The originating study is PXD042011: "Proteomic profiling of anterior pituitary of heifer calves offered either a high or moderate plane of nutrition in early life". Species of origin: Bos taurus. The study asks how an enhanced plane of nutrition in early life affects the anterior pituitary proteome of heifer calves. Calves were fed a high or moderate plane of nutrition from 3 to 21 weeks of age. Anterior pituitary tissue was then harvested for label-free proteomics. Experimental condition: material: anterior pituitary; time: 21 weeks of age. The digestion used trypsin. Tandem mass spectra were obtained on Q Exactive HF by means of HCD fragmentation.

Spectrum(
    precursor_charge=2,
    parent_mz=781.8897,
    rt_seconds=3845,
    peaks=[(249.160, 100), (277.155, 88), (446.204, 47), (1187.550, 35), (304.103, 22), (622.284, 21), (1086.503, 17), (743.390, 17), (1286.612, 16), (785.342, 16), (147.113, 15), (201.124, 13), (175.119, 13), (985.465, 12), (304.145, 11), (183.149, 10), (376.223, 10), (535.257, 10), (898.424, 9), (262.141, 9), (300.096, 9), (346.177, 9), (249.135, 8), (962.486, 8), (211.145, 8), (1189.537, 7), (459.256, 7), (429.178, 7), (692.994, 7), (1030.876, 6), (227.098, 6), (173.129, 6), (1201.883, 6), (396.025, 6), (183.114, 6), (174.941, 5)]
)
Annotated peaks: 249.160 -> a2 | 277.155 -> b2 | 446.204 -> y3-H2O | 1187.550 -> y10 | 622.284 -> y5 | 1086.503 -> y9 | 1286.612 -> y11 | 785.342 -> y6 | 147.113 -> y1 | 201.124 -> internal VT | 985.465 -> y8 | 376.223 -> b3 | 535.257 -> y4 | 898.424 -> y7 | 262.141 -> y2 | 459.256 -> b4-H2O | 173.129 -> internal VT-CO | 183.114 -> internal VT-H2O
Proposed sequence: LYVTTSLYSAW(ox)DK - 75%